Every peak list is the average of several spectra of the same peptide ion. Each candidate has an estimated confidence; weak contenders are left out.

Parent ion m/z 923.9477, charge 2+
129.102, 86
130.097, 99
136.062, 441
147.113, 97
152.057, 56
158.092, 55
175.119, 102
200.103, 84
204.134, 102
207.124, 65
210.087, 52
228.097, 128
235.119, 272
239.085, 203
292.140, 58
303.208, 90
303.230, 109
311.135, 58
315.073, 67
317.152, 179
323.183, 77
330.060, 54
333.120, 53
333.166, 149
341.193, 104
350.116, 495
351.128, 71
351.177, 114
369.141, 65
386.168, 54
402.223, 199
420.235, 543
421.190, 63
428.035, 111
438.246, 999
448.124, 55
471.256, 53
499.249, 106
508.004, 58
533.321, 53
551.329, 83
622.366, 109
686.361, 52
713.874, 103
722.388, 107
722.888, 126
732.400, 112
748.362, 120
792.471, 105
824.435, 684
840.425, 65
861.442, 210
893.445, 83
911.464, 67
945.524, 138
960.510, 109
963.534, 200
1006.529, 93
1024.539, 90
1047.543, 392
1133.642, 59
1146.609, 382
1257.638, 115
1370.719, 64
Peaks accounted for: 438.246 y4, 420.235 y4-H2O, 963.534 y10, 622.366 y6, 792.471 y8, 341.193 y3, 204.134 y2, 147.113 y1, 129.102 y1-H2O, 551.329 y5, 323.183 y3-H2O, 1133.642 y12
Ranking:
  EKMGS[Phospho]TGIGNGIAIPHGK - 60%
  EKMGST[Phospho]GIGNGIAIPHGK - 35%
Protein match: Nitrogen regulatory protein (ptsN, P69829)
Taxon: Escherichia coli

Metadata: The sample was prepared from Escherichia coli. Fragmented by HCD.